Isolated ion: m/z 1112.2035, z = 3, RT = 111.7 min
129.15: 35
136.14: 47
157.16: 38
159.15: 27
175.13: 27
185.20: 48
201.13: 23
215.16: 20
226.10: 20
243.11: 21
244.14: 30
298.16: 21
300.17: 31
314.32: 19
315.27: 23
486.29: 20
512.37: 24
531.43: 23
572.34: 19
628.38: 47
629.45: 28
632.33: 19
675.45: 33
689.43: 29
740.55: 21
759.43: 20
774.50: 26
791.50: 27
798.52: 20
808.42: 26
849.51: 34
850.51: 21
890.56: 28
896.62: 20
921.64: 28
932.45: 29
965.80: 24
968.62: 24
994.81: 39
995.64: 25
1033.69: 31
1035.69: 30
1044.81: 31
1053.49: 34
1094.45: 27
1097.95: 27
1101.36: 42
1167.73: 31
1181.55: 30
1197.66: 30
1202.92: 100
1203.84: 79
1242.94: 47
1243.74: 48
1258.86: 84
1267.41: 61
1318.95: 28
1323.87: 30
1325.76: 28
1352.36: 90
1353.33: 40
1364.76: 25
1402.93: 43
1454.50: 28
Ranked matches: unassigned
Measured neutral mass: 3333.589 Da

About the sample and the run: Organism(s): Mus musculus. Sample conditions: strain: TX1072 female embryonic stem cell line or derived clone; material: embryonic stem cell nuclear extract; extract: anti-FLAG immunoprecipitation, on-bead digest. Peptides were generated by digestion with trypsin. Instrument: Orbitrap Fusion; fragmentation: HCD. Fragment masses are of low resolution, good to about 0.5 m/z.